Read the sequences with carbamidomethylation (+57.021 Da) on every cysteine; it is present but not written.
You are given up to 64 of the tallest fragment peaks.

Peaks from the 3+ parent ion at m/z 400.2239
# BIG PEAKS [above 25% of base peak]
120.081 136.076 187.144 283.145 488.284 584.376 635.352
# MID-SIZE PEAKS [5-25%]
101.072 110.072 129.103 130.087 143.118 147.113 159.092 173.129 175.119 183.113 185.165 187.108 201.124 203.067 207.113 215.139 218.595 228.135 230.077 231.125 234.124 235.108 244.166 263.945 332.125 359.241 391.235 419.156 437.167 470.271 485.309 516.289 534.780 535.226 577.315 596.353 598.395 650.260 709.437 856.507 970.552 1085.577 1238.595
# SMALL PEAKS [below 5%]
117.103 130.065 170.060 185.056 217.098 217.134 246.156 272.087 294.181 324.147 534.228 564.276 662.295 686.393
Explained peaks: 147.11 y1 +K, 596.35 y5, 709.44 y6 +I, 856.51 y7 +F, 970.55 y8 +N, 1085.58 y9 +D, 129.10 y1-H2O, 130.09 y1-NH3, 534.78 y9-NH3 2+, 201.12 a2, 120.08 imm(F)
First choice: LDNFIN[Ammonia-loss]RPVK, probability 70%
Observed mass: 1197.650 Da

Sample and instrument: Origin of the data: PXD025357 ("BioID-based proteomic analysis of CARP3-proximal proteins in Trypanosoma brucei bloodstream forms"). The sample was obtained from Trypanosoma brucei. Experimental condition: material: cells; time: bloodstream form. Digestion protease: trypsin. MS instrument: Q Exactive. Fragment peaks have been charge-reduced to 1+ wherever their charge could be determined.